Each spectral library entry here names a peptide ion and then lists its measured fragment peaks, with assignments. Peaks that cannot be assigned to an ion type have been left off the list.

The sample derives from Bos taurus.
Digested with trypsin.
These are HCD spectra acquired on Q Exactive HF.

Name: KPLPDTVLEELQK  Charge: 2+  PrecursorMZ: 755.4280
-----
129.102,49 "y1-H2O"
147.113,39 "y1"
226.157,23 "b2"
258.144,30 "y2-NH3"
321.228,47 "b3-H2O"
339.240,53 "b3"
517.299,19 "y4"
586.313,38 "y10 2+"
746.916,37 "precursor-NH3 2+"
993.561,22 "b9"
1122.598,44 "b10"
1171.615,100 "y10"
1235.696,39 "b11"
1284.710,24 "y11"
1381.757,28 "y12"
-----
Probability: 0.99

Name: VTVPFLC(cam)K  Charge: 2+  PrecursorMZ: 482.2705
-----
120.080,17 "immonium F"
129.102,23 "y1-H2O"
130.085,12 "y1-NH3"
147.113,54 "y1"
173.128,35 "a2"
183.112,49 "b2-H2O"
201.123,61 "b2"
282.181,95 "b3-H2O"
300.191,100 "b3"
307.143,33 "y2"
332.678,11 "y5 2+"
358.209,7 "int. PFL"
420.228,19 "y3"
445.245,11 "int. TVPF"
518.245,9 "int. PFLC(cam)"
567.296,19 "y4"
664.345,72 "y5"
763.419,15 "y6"
-----
Probability: 0.99